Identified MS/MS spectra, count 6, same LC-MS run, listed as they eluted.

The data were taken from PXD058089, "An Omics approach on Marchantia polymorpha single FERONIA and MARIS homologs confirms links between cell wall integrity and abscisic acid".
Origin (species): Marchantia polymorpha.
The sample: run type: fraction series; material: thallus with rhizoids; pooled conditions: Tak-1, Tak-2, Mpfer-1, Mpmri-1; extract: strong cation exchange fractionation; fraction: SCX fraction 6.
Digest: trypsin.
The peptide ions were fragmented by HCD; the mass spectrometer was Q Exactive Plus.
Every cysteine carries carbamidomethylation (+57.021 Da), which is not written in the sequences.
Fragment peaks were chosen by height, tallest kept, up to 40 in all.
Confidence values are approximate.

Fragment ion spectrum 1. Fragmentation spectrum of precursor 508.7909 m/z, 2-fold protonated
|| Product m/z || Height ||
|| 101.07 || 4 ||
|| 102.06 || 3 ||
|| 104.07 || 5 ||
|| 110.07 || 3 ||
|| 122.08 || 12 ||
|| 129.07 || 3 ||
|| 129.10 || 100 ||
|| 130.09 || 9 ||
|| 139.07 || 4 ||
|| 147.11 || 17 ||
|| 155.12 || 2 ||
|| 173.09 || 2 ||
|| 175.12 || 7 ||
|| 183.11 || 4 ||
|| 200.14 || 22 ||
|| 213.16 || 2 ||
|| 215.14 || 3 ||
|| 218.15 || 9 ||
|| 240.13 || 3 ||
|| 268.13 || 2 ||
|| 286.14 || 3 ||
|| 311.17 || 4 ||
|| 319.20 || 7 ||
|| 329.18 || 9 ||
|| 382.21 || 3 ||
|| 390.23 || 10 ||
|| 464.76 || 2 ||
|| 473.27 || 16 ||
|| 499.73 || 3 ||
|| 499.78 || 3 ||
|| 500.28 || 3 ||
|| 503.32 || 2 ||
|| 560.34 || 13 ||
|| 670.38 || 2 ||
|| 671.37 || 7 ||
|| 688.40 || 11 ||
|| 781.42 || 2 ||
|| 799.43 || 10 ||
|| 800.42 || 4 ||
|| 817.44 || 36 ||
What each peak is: 101.07 immonium Q | 102.06 immonium E | 129.10 y1-H2O | 130.09 y1-NH3 | 147.11 y1 | 173.09 internal-AT | 183.11 b2-NH3 | 200.14 b2 | 218.15 y2 | 311.17 b3-H2O | 319.20 y3 | 329.18 b3 | 390.23 y4 | 464.76 y9-NH3^2 | 473.27 y9^2 | 499.78 prec-H2O^2 | 500.28 prec-NH3^2 | 503.32 y5 | 560.34 y6 | 671.37 y7-NH3 | 688.40 y7 | 781.42 b8-H2O | 799.43 b8 | 800.42 y8-NH3 | 817.44 y8
What it could be:
* AKEQGIATAK, secure
Elemental formula: C43H77N13O15
Source protein: tRNA (guanine(9)-N(1))-methyltransferase (AXG93_1962s1330, A0A176WGK1)
Residues whose order the peaks leave open: none

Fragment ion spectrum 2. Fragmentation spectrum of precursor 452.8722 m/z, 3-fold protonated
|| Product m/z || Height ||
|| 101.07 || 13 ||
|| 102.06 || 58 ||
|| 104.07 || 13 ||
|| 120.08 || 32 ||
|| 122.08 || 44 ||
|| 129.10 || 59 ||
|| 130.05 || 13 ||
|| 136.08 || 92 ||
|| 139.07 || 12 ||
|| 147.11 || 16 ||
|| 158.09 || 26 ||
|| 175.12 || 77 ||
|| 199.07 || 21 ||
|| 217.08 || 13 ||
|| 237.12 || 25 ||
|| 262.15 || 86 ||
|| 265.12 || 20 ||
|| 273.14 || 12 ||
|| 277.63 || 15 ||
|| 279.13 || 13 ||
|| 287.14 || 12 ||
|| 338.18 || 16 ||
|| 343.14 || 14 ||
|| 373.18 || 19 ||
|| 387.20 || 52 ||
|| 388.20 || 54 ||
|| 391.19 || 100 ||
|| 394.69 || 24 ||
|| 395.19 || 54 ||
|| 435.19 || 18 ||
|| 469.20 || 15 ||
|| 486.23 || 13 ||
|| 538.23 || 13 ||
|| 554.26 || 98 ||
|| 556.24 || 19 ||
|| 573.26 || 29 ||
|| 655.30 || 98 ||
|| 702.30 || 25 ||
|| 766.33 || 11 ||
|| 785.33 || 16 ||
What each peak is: 101.07 immonium Q | 102.06 immonium E | 120.08 b2-H2O^2 | 136.08 immonium Y | 158.09 y1-NH3 | 175.12 y1 | 199.07 internal-SE-H2O | 217.08 internal-SE | 237.12 internal-TY-CO | 262.15 y2 | 265.12 internal-TY | 277.63 y4^2 | 287.14 b5^2 | 343.14 b6-NH3^2 | 373.18 y3-H2O | 391.19 y3 | 469.20 b4-NH3 | 486.23 b4 | 554.26 y4 | 556.24 b5-NH3 | 573.26 b5 | 655.30 y5 | 702.30 b6 | 766.33 y6-H2O
What it could be:
* KQDNSETYESR, secure
Elemental formula: C54H85N17O24
Residues whose order the peaks leave open: K1-N4

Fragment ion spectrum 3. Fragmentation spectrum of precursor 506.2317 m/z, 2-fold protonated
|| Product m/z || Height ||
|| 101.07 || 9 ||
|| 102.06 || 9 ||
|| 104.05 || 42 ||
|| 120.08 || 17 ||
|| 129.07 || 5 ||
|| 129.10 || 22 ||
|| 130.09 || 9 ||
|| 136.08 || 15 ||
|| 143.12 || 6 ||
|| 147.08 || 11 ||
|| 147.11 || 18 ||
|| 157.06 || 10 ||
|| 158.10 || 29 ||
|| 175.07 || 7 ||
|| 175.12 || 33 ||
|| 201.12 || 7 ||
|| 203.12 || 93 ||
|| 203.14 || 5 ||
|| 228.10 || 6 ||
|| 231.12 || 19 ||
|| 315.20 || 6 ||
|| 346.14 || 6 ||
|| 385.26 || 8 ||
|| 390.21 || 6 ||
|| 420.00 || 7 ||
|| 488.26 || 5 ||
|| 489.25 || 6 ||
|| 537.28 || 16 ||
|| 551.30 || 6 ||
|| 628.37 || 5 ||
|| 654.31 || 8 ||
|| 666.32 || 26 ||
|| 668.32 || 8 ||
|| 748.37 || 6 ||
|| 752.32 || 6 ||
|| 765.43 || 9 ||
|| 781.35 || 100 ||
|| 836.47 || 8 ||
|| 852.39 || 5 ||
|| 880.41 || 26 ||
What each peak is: 101.07 immonium Q | 102.06 immonium E | 104.05 immonium M | 120.08 immonium F | 175.12 y1 | 203.12 a2 | 231.12 b2 | 346.14 b3 | 390.21 y3 | 537.28 y4 | 666.32 y5 | 781.35 y6 | 880.41 y7
What it could be:
* MVDEFQSR, secure
Elemental formula: C42H66N12O15S
Residues whose order the peaks leave open: Q6-S7

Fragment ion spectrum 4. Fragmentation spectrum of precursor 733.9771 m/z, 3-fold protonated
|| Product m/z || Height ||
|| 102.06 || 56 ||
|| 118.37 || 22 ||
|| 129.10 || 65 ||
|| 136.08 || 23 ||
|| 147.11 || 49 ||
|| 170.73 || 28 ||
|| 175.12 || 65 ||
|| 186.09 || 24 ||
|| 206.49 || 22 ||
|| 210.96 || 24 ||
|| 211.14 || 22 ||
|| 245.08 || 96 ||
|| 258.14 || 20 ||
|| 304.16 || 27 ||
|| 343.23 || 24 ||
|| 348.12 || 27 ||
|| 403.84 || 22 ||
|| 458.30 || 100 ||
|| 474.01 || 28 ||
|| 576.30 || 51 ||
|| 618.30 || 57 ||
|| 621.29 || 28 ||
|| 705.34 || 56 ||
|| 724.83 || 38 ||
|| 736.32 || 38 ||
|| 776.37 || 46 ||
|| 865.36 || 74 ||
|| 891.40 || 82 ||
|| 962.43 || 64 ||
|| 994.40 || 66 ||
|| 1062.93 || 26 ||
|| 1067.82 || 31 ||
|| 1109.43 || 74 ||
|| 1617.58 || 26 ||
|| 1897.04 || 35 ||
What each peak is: 102.06 immonium E | 129.10 y1-H2O | 147.11 y1 | 245.08 internal-DE | 258.14 y2-H2O | 576.30 y5 | 621.29 b5 | 705.34 y6 | 736.32 b6 | 776.37 y7 | 865.36 b7 | 891.40 y8 | 962.43 y9 | 994.40 b8 | 1109.43 b9
What it could be:
* RTTFDDEEDEADAETAQEK, secure
Elemental formula: C88H134N24O42
Source protein: Uncharacterized protein (AXG93_4225s1200, A0A176WRR8)
Residues whose order the peaks leave open: R1-D5, T15-E18

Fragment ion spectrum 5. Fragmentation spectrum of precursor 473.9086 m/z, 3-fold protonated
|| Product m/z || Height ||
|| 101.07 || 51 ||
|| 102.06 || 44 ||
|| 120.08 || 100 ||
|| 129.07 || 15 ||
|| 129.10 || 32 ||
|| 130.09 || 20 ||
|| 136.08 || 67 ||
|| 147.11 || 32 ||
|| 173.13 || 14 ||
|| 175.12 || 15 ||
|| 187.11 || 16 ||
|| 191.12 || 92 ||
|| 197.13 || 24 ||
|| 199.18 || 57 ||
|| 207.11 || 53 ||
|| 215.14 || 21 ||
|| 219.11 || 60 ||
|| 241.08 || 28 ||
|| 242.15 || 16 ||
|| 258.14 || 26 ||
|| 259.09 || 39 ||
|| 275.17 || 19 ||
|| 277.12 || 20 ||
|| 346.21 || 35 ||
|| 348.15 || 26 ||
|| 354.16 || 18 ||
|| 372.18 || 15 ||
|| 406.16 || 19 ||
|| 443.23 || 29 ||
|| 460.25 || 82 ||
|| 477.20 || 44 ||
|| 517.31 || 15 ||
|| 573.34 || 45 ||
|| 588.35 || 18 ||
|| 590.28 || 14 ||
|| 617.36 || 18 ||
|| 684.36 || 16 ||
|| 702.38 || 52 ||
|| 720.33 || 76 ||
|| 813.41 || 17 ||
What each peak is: 101.07 immonium Q | 102.06 immonium E | 120.08 immonium F | 129.10 y1-H2O | 130.09 y1-NH3 | 147.11 y1 | 191.12 a2 | 219.11 b2 | 241.08 internal-EE-H2O | 242.15 internal-LQ | 258.14 y2-NH3 | 259.09 internal-EE | 275.17 y2 | 277.12 internal-FE | 346.21 y3 | 348.15 b3 | 354.16 internal-EEL-H2O | 372.18 internal-EEL | 406.16 internal-FEE | 443.23 y4-NH3 | 460.25 y4 | 477.20 b4 | 573.34 y5 | 590.28 b5 | 702.38 y6 | 813.41 y7-NH3
What it could be:
* AFEELQEINAQK, secure
Elemental formula: C62H98N16O22
Residues whose order the peaks leave open: A1-F2

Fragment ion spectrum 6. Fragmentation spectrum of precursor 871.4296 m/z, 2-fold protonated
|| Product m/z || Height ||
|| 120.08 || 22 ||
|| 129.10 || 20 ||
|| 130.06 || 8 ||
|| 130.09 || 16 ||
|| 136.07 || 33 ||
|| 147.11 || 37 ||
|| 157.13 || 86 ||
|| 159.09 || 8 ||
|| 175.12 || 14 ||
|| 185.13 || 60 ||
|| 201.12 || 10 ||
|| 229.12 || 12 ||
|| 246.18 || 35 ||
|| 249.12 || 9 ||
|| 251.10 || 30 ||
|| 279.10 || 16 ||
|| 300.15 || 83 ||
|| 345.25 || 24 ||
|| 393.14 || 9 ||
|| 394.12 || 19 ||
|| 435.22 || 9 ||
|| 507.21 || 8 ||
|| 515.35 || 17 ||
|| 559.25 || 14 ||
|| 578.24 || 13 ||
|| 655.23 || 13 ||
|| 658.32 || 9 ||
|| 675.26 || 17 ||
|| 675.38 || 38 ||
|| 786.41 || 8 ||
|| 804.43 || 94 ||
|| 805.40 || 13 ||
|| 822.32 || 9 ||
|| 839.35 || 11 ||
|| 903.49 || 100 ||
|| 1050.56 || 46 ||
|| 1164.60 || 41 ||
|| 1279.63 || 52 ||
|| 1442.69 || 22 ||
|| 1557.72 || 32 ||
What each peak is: 120.08 immonium F | 129.10 y1-H2O | 130.09 y1-NH3 | 136.07 immonium Y | 147.11 y1 | 157.13 a2 | 185.13 b2 | 201.12 internal-LD-CO | 229.12 internal-LD | 246.18 y2 | 251.10 internal-DY-CO | 279.10 internal-DY | 300.15 b3 | 345.25 y3 | 393.14 internal-YDN | 394.12 internal-DYD | 507.21 internal-LDYD | 515.35 y5 | 578.24 b5 | 675.26 b6-NH3 | 675.38 y6 | 804.43 y7 | 822.32 b7-NH3 | 839.35 b7 | 903.49 y8 | 1050.56 y9 | 1164.60 y10 | 1279.63 y11 | 1442.69 y12 | 1557.72 y13
What it could be:
* ALDYDNFVECGLVVK, secure
Elemental formula: C78H120N18O25S
Source protein: EF-hand domain-containing protein (AXG93_3661s1420, A0A176VKN6)
Residues whose order the peaks leave open: A1-L2, G11-L12